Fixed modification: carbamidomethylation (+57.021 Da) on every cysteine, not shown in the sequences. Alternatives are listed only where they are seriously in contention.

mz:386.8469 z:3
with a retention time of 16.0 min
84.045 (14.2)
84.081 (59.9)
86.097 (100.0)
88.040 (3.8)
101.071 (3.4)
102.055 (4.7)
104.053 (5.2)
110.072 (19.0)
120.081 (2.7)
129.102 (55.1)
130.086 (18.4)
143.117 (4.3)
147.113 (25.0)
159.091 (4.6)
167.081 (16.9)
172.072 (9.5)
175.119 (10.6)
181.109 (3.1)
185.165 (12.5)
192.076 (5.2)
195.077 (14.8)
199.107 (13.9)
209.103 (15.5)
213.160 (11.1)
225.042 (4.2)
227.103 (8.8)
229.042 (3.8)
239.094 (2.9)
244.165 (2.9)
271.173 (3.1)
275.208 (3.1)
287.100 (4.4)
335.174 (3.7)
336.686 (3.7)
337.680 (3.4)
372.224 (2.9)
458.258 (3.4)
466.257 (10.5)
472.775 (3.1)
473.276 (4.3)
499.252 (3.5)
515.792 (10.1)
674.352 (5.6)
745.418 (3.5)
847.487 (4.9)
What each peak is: 84.045 (immonium E-18), 84.081 (immonium K-17), 86.097 (immonium L/I), 102.055 (a1), 104.053 (immonium M), 110.072 (immonium H), 129.102 (y1-18), 130.086 (y1-17), 147.113 (y1), 335.174 (y3), 337.680 (y6^2+), 674.352 (y6)
Ranking: {"EM[Oxidation]AHPELGMK": 0.85}
Modifications: oxidation on M2; Formula: C48H79N13O16S2; Monoisotopic mass: 1157.5209 Da; Mass error: -1.8 ppm; Matched intensity: 59%; Taxon: Caulobacter vibrioides

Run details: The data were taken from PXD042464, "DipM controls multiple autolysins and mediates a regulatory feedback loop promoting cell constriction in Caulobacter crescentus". In terms of species, the sample is from Caulobacter vibrioides. The study maps protein interaction partners of the cell-division regulator DipM and its autolysin targets in Caulobacter crescentus by crosslinking co-immunoprecipitation and mass spectrometry. These runs belong to the SdpA-FLAG bait experiment, in which the FLAG-tagged lytic transglycosylase SdpA is compared with an untagged SdpA control strain. Sample details: strain: NA1000 derivative; material: cells; extract: anti-FLAG co-immunoprecipitation after formaldehyde crosslinking. Digestion protease: trypsin. Instrument: Q Exactive Plus (fragmentation by HCD).